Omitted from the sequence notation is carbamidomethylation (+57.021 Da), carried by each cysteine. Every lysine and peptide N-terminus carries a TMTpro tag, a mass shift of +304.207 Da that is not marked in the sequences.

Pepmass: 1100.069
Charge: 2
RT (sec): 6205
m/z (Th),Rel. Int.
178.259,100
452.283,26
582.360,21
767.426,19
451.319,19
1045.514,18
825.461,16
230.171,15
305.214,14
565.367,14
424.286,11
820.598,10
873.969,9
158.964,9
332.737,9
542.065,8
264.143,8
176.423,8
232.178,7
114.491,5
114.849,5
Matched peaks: 451.319 y1 +K, 582.360 y2 +M, 825.461 y4 +GW, 452.283 b1 +F, 565.367 b2 +L, 767.426 b4 +SD, 1045.514 b6 +YD, 424.286 a1, 305.214 intact tag
Peptide call: FLSDYDELSGWMK (0.99)
Molecular formula: C89[13C]14H153N17[15N]4O29S
Share of listed intensity explained: 45%
Bonds covered: 7 of 12
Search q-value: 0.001
From protein: Spectrin alpha chain, erythrocytic 1 (Spta1, P08032)
Order not fixed by the main ion series: S3-D4, Y5-D6, E7-S9, G10-W11

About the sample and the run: The sample under study is from Mus musculus. The sample: material: heart. The proteins were cleaved with trypsin. How were the spectra acquired? On Orbitrap Fusion Lumos, using HCD.